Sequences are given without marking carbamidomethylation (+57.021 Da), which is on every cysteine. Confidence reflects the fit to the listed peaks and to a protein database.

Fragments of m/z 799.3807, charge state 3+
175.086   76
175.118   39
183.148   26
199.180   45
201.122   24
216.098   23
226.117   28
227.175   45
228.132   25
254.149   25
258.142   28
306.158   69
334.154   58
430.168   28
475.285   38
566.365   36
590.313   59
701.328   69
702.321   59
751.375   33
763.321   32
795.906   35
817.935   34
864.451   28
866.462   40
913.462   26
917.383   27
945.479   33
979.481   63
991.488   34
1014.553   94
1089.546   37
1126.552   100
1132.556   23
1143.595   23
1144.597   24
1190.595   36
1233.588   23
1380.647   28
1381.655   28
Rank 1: FWWENPGVFTNEQK(carb)DSLQK
P(correct): 35%
Other candidates: something unlisted (65%)
Peak assignments: a2 = 306.158, y5 = 590.313, b2 = 334.154, y4 = 475.285, b5 = 763.321, WEN internal = 430.168, y2-NH3 = 258.142, b7 = 917.383, PGV internal = 254.149, y9 = 1132.556, y10 = 1233.588

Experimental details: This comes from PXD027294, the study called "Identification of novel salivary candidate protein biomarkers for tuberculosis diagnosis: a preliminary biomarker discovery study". In terms of species, the sample is from Homo sapiens. Saliva from people presenting with symptoms suggestive of tuberculosis was profiled by label-free shotgun proteomics to find candidate diagnostic protein biomarkers. Eleven confirmed TB cases were age-matched with eleven patients with other respiratory diseases, and pooled TB and non-TB samples were also run. Sample conditions: material: saliva. The digesting enzyme was trypsin. Run on Q Exactive, fragmented with HCD.